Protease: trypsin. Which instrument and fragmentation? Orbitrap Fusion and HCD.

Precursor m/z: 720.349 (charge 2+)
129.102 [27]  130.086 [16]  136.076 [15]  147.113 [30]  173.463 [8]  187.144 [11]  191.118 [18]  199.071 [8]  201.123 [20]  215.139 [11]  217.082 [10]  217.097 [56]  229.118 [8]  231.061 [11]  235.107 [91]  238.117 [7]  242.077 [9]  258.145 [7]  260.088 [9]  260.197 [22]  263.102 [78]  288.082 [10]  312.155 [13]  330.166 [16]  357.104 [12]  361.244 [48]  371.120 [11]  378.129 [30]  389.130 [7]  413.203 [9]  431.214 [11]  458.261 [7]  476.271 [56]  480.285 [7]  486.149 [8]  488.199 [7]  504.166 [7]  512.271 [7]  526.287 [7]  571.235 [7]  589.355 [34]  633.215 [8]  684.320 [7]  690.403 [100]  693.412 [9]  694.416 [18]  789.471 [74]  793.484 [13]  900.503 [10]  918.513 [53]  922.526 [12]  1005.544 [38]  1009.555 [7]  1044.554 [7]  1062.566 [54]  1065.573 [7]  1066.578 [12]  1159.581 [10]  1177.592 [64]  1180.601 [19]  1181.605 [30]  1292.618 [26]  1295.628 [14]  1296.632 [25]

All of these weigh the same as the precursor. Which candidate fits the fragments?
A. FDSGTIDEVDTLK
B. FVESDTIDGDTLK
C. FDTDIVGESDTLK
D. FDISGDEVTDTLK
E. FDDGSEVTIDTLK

E, namely FDDGSEVTIDTLK.

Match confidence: confident
Peak labels:
690.403	y6
235.107	a2
263.102	b2
789.471	y7
1177.592	y11
476.271	y4
1062.566	y10
918.513	y8
361.244	y3
1005.544	y9
589.355	y5
147.113	y1
378.129	b3
129.102	y1-H2O
1292.618	y12
260.197	y2
201.123	internal VT
130.086	y1-NH3
330.166	internal EVT
312.155	internal EVT-H2O
215.139	internal TI
187.144	internal TI-CO
431.214	internal TIDT
231.061	internal DD
900.503	y8-H2O
288.082	internal DDG
217.082	internal SE
1159.581	y11-H2O
242.077	internal DGS-H2O
260.088	internal DGS
633.215	b6-H2O
229.118	internal EV
199.071	internal SE-H2O
458.261	y4-H2O
504.166	b5-H2O
389.130	internal DGSE
1044.554	y10-H2O